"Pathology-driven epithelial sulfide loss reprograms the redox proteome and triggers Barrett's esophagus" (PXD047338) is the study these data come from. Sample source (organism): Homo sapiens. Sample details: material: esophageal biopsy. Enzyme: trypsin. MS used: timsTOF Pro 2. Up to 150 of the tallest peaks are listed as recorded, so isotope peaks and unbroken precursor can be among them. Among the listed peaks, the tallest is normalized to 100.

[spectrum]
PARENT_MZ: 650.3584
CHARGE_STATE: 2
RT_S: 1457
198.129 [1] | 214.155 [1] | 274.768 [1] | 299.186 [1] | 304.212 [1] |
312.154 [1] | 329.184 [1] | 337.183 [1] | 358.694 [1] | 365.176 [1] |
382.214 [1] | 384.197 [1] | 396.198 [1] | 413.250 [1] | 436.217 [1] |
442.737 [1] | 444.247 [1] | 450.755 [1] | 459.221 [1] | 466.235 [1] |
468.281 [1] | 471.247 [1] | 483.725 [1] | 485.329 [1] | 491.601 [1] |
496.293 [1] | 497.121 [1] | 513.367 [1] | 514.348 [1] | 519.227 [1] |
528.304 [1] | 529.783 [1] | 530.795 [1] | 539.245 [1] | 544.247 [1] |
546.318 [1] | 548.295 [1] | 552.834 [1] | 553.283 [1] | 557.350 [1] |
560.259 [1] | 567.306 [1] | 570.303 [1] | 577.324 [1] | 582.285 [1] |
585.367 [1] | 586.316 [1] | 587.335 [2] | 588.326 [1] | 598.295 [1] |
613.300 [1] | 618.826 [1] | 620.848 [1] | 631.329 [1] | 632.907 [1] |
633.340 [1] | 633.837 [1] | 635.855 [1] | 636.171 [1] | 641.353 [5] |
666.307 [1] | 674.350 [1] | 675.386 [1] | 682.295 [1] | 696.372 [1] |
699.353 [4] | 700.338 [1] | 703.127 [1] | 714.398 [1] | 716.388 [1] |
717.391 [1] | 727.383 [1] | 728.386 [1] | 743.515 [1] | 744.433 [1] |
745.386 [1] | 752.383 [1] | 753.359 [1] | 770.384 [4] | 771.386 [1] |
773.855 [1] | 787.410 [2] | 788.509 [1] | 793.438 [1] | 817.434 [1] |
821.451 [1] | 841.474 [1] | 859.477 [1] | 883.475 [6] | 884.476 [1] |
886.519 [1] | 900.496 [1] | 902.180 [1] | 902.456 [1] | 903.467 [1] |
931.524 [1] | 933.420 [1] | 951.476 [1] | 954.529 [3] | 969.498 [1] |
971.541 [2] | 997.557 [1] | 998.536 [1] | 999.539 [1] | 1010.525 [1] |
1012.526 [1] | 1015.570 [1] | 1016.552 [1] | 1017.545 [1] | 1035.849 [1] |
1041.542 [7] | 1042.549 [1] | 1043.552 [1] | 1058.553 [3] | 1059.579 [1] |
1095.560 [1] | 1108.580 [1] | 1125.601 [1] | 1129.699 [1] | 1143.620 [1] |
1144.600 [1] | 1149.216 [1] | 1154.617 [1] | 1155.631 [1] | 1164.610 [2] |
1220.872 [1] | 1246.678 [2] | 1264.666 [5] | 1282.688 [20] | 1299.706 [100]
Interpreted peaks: 214.155 a2, 312.154 b3-NH3, 329.184 b3, 358.694 y5++, 382.214 b4-H2O, 450.755 y7++, 529.783 y9++, 567.306 b6-NH3, 570.303 y4-NH3, 577.324 y10-H2O++, 587.335 y4, 641.353 prec-H2O++, 699.353 y5-NH3, 716.388 y5, 717.391 y5 iso1, 770.384 y6-NH3, 771.386 y6-NH3 iso1, 787.410 y6, 883.475 y7-NH3, 884.476 y7-NH3 iso1, 900.496 y7, 951.476 b9-H2O, 954.529 y8-NH3, 969.498 b9, 971.541 y8, 1041.542 y9-NH3, 1042.549 y9-NH3 iso1, 1043.552 y9-NH3 iso2, 1058.553 y9, 1108.580 b10-NH3, 1125.601 b10, 1154.617 y10-NH3, 1299.706 prec
Best candidate: QLSALAEQQRR
Probability correct: 0.99
Mods: none
Explained intensity: 69%
Order not fixed by the main ion series: Q1-L2